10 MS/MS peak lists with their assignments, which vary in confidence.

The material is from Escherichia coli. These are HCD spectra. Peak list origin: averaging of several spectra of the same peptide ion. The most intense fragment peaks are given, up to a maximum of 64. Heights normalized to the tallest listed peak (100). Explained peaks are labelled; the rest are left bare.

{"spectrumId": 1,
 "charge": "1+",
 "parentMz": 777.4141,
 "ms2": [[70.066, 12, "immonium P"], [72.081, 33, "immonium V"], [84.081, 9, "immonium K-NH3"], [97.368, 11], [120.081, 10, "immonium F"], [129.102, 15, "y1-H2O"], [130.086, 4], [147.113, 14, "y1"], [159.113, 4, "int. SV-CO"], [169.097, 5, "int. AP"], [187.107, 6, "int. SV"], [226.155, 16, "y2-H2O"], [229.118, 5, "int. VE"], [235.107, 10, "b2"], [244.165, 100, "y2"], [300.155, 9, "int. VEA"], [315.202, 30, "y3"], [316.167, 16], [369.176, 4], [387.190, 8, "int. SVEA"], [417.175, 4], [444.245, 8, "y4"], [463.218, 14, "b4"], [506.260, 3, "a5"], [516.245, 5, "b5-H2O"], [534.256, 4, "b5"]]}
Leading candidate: FSVEAPK
Confidence: 99%

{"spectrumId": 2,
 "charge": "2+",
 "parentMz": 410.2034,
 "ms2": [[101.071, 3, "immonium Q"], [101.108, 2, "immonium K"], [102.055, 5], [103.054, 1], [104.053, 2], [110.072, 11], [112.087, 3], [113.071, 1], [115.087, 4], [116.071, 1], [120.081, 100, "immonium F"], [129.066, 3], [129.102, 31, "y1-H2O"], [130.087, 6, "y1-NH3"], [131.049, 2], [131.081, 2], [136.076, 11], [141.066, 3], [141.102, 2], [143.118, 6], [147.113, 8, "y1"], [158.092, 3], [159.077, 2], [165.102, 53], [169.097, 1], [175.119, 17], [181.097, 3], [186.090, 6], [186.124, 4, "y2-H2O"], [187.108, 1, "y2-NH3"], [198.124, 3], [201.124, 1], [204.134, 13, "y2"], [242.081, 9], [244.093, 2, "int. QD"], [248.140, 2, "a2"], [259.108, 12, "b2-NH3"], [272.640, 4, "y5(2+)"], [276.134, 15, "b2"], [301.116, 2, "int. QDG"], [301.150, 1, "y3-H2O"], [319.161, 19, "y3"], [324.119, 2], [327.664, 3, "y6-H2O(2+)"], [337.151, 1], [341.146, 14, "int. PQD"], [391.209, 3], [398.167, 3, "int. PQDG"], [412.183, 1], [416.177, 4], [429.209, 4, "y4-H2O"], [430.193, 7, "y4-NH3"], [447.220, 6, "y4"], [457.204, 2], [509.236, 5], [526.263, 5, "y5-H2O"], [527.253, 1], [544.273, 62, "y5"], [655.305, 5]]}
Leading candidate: FQPQDGK
Confidence: 99%

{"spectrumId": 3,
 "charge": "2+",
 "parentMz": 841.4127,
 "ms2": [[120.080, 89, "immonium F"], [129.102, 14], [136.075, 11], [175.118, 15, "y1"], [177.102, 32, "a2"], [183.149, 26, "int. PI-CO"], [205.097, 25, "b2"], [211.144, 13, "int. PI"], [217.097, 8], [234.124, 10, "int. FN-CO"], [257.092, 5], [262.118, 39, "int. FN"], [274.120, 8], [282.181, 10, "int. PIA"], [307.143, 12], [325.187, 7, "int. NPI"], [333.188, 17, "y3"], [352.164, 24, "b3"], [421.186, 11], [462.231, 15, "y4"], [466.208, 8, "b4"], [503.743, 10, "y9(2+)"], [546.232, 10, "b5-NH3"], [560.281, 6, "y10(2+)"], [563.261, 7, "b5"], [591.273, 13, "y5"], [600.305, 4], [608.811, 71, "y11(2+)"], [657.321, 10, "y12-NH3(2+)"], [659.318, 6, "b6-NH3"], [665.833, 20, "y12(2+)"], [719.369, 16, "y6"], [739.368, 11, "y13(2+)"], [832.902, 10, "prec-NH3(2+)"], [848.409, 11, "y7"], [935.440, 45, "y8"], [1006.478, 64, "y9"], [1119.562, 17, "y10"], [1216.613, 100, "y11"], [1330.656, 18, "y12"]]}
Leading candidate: GFFNPIASEKEEGTR
Confidence: 99%

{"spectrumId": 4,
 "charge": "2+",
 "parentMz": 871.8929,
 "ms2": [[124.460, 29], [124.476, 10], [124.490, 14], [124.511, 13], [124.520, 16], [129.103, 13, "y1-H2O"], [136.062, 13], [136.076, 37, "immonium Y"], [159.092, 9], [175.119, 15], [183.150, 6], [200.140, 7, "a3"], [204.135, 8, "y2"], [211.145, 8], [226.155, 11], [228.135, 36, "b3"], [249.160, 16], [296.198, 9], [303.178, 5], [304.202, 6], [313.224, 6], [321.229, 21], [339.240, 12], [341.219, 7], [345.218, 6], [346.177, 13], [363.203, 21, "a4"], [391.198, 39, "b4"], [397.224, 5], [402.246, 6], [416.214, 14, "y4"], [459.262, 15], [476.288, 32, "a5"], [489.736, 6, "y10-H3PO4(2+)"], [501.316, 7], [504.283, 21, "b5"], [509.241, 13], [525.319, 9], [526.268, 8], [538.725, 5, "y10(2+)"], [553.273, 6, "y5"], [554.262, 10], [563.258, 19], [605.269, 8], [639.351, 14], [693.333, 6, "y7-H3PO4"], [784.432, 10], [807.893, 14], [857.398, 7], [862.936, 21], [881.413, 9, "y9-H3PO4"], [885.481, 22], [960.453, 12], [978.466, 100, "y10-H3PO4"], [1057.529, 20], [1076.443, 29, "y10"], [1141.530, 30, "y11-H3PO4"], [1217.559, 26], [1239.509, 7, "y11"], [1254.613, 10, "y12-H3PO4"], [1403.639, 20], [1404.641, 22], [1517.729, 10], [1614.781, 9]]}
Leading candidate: GGIYLYPSTAS(+79.97)HPDGK
Confidence: 70%
Other possibilities: GGIYLYPS(+79.97)TASHPDGK 15%; GGIYLYPST(+79.97)ASHPDGK 10%
The doubt is over which residue is modified.

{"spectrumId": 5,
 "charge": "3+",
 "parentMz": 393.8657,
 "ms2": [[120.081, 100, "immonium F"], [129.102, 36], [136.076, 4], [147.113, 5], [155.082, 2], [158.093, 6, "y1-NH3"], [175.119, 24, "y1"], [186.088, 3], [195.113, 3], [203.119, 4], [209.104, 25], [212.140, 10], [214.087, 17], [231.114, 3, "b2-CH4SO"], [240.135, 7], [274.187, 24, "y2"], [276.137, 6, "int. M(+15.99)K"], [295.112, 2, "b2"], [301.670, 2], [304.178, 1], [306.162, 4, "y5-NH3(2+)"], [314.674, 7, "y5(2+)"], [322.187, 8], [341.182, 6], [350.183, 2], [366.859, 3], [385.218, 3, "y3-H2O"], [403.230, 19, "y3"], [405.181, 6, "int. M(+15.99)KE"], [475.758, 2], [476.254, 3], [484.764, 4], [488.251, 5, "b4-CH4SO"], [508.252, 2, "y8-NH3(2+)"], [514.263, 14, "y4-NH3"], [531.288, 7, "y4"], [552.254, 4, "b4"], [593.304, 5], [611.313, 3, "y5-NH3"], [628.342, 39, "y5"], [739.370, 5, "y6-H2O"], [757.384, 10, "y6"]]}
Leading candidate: FM(+15.99)KEPQEVR
Confidence: 99%

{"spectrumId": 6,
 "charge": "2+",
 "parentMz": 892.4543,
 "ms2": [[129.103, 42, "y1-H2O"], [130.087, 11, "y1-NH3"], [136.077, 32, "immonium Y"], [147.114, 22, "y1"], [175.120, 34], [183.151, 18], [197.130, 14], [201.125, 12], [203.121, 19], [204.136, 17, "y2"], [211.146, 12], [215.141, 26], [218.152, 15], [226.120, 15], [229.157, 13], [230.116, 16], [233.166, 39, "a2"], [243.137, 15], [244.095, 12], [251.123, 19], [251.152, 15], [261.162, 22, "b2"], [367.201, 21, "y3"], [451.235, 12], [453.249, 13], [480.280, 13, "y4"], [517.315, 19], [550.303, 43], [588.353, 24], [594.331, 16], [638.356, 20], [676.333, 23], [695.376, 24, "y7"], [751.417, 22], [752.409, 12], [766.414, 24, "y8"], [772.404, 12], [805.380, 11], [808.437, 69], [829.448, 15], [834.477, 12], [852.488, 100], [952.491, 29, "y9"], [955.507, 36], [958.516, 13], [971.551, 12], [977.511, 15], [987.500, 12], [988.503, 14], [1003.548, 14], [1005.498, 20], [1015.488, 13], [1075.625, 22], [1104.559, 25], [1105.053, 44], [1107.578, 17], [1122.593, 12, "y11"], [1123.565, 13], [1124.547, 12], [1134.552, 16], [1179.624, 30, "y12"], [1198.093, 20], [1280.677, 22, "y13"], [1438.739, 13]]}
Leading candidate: FLDQTGGLWASGALYGK
Confidence: 99%

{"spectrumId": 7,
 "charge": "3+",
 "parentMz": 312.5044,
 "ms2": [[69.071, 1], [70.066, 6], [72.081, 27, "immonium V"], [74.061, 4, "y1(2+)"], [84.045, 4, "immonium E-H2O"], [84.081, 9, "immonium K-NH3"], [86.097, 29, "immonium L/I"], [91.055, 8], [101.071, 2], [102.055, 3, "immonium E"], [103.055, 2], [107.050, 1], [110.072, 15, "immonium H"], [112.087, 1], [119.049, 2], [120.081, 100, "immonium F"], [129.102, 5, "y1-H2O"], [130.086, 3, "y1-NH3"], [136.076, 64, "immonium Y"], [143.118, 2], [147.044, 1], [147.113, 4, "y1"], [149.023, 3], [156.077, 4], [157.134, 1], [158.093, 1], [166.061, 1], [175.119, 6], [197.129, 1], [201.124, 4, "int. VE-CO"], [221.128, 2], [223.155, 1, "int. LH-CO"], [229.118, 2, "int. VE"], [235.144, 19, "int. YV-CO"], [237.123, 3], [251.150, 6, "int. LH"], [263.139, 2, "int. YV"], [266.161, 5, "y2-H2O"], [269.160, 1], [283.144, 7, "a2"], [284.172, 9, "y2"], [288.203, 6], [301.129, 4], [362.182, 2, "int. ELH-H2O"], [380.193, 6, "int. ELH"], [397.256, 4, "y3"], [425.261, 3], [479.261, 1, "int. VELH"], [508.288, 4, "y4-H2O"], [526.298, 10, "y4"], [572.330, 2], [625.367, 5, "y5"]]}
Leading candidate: FYVELHK
Confidence: 99%

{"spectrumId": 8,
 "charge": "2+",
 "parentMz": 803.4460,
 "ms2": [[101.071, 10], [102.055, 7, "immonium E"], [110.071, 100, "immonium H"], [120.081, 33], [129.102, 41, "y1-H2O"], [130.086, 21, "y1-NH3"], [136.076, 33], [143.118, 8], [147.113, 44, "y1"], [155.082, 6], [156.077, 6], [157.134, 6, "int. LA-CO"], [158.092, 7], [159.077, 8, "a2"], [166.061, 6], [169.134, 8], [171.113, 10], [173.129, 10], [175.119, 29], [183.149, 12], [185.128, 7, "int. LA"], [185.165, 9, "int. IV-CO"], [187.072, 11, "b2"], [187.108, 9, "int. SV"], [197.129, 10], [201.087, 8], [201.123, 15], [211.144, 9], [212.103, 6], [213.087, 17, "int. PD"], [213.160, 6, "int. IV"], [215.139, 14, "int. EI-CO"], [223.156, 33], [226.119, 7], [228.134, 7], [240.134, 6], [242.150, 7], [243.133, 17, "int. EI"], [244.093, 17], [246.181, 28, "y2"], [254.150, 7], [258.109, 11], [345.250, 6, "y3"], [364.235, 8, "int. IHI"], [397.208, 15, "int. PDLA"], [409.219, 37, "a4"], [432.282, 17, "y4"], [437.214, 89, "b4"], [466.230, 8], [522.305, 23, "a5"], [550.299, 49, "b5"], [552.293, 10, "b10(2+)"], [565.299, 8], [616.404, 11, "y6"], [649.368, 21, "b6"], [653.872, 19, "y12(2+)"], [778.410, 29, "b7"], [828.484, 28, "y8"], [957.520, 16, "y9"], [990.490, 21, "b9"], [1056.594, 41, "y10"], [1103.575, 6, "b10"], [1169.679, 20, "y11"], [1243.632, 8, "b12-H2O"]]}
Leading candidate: GEIHIVEPDLASVVK
Confidence: 99%

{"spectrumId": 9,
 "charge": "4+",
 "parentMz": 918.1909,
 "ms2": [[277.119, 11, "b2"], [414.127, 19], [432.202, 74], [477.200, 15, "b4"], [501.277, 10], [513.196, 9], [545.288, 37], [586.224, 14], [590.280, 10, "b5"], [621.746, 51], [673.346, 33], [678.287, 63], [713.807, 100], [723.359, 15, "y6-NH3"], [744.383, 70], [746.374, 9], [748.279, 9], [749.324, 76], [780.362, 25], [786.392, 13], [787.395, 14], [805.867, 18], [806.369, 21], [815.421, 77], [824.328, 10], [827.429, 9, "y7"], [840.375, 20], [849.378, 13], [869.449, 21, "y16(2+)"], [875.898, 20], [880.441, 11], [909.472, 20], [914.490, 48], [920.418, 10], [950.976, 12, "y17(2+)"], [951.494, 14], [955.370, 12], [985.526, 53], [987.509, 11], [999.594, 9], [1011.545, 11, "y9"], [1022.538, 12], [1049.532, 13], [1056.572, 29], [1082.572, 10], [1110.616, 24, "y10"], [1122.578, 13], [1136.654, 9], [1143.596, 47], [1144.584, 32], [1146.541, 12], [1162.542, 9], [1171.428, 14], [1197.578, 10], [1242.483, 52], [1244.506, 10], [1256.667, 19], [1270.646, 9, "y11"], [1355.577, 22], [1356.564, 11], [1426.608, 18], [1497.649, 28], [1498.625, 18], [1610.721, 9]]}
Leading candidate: FEEAIPSADDFDLYGVYPAIDAC(+57.02)VALSELVHSR
Confidence: 90%

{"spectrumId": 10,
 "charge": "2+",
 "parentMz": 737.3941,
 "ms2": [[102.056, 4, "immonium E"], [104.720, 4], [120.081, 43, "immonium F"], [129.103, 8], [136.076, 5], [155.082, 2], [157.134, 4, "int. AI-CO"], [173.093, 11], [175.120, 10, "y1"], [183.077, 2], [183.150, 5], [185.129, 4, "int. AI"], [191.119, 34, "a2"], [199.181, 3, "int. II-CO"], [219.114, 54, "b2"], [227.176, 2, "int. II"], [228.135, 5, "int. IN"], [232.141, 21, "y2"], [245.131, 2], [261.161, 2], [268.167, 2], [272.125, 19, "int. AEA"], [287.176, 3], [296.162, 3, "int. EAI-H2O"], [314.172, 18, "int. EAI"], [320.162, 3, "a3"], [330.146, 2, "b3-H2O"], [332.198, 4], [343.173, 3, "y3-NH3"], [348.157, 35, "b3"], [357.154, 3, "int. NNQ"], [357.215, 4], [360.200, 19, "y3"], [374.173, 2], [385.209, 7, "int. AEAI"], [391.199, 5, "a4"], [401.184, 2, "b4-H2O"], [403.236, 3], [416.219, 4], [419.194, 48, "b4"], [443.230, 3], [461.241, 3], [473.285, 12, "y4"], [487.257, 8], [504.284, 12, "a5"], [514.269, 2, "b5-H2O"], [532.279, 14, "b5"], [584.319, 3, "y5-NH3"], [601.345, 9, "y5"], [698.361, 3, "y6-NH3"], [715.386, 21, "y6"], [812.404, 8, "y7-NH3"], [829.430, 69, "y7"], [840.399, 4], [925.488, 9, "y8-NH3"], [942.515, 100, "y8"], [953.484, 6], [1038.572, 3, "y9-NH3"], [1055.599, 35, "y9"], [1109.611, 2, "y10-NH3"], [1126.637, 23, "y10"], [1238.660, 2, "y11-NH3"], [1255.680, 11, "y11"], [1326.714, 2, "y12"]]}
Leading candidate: FAEAIINNQIQGR
Confidence: 99%